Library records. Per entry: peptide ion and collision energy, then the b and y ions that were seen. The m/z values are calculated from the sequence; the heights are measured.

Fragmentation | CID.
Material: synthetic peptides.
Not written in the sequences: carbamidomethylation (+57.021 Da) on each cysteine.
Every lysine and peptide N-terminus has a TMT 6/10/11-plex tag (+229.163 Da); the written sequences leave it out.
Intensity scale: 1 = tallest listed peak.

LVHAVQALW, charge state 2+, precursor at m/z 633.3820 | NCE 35
(205.097, 0.020)(y1) (318.181, 0.040)(y2)
(325.713, 0.070)(b4++) (343.254, 0.010)(b1)
(375.247, 0.080)(b5++) (439.276, 0.660)(b6++)
(442.323, 0.030)(b2) (474.795, 0.420)(b7++)
(517.277, 0.410)(y4) (531.337, 1.000)(b8++)
(579.382, 0.050)(b3) (650.419, 0.060)(b4)
(749.487, 0.200)(b5) (824.441, 0.010)(y7)
(877.546, 0.060)(b6) (948.583, 0.080)(b7)
(1061.667, 0.020)(b8)

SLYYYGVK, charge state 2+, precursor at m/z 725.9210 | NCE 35
(317.202, 0.410)(b1) (376.276, 0.650)(y1)
(429.750, 0.050)(y5++) (430.286, 0.590)(b2)
(475.344, 0.160)(y2) (532.366, 0.830)(y3)
(593.350, 0.980)(b3) (695.429, 1.000)(y4)
(756.413, 0.720)(b4) (858.492, 0.990)(y5)
(919.476, 0.500)(b5) (976.498, 0.360)(b6)
(1021.556, 0.720)(y6) (1075.566, 0.380)(b7)
(1134.640, 0.310)(y7)

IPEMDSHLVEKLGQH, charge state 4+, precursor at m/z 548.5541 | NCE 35
(156.077, 0.030)(y1) (341.157, 0.020)(y3)
(343.254, 0.060)(b1) (406.253, 0.030)(y5++)
(430.589, 0.090)(y9+++) (454.241, 0.110)(y4)
(459.600, 0.490)(y10+++) (470.774, 0.050)(y6++)
(497.942, 0.030)(y11+++) (520.258, 0.320)(b7++)
(569.350, 0.180)(b3) (576.800, 0.280)(b8++)
(579.992, 0.200)(b11+++) (617.687, 0.130)(b12+++)
(626.334, 0.060)(b9++) (636.694, 0.200)(b13+++)
(645.380, 0.070)(y9++) (679.380, 1.000)(b14+++)
(688.896, 0.050)(y10++) (690.855, 0.050)(b10++)
(700.390, 0.030)(b4) (746.409, 0.050)(y11++)
(811.499, 0.020)(y5) (815.417, 0.260)(b5)
(902.449, 0.100)(b6) (940.541, 0.020)(y6)
(1039.610, 0.010)(y7)

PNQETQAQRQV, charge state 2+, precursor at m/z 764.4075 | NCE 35
(402.246, 0.062)(y3) (441.266, 0.062)(b2)
(530.305, 0.062)(y4) (569.324, 0.125)(b3)
(601.342, 0.146)(y5) (641.839, 1.000)(b9++)
(698.367, 0.479)(b4) (705.868, 0.583)(b10++)
(729.400, 0.146)(y6) (799.415, 0.188)(b5)
(830.448, 0.396)(y7) (927.473, 0.333)(b6)
(959.490, 0.125)(y8) (998.510, 0.271)(b7)
(1087.549, 0.083)(y9) (1126.569, 0.250)(b8)
(1201.592, 0.042)(y10)

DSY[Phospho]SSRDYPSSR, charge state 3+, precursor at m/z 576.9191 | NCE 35
(175.119, 0.020)(y1) (262.151, 0.010)(y2)
(345.197, 0.090)(b1) (349.183, 0.020)(y3)
(432.229, 0.040)(b2) (440.717, 0.070)(y7++)
(446.236, 0.270)(y4) (484.233, 0.030)(y8++)
(503.216, 0.090)(b6++) (527.749, 0.030)(y9++)
(560.729, 1.000)(b7++) (609.299, 0.530)(y5)
(642.261, 0.240)(b8++) (675.259, 0.030)(b3)
(690.787, 0.020)(b9++) (692.780, 0.170)(y11++)
(724.326, 0.130)(y6) (734.303, 0.040)(b10++)
(762.291, 0.050)(b4) (777.819, 0.070)(b11++)
(849.323, 0.020)(b5)